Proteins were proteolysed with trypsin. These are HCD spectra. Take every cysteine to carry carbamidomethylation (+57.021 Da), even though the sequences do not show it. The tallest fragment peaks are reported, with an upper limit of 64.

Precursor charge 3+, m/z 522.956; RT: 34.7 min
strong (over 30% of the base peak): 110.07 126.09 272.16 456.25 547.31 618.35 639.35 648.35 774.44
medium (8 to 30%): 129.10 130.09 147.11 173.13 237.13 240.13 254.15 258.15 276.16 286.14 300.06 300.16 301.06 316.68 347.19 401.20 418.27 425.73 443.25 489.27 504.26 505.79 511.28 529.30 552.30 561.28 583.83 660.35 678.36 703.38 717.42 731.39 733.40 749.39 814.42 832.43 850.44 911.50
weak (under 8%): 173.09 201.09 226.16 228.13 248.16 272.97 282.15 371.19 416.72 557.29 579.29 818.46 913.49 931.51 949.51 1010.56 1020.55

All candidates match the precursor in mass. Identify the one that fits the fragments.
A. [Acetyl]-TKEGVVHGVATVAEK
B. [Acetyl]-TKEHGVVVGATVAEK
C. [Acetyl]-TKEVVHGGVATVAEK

A; [Acetyl]-TKEGVVHGVATVAEK. Matched fragment ions of the b and y series: 20 for A, 12 for B and 15 for C.

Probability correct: 0.90
Other possibilities: TK[Acetyl]EGVVHGVATVAEK 0.05
Peak identities, taking the likeliest candidate:
* 618.35 = y_6
* 648.35 = y_13(2+)
* 774.44 = y_8
* 456.25 = y_9(2+)
* 272.16 = b_2
* 547.31 = y_5
* 110.07 = immonium H
* 639.35 = y_13-H2O(2+)
* 583.83 = y_12(2+)
* 717.42 = y_7
* 911.50 = y_9
* 832.43 = b_8-H2O
* 147.11 = y_1
* 129.10 = y_1-H2O
* 347.19 = y_3
* 130.09 = y_1-NH3
* 286.14 = int. EGV
* 258.15 = y_2-H2O
* 505.79 = y_10(2+)
* 254.15 = b_2-H2O
* 529.30 = y_5-H2O
* 401.20 = b_3
* 552.30 = b_11-H2O(2+)
* 276.16 = y_2
* 300.16 = int. VAE
* 850.44 = b_8
* 425.73 = b_8(2+)
* 228.13 = int. GVA
* 1020.55 = b_10
* 416.72 = b_8-H2O(2+)
* 557.29 = b_5
* 931.51 = b_9-H2O
* 1010.56 = y_10
* 201.09 = int. AE
* 173.09 = int. AT
* 949.51 = b_9
* 282.15 = int. VAE-H2O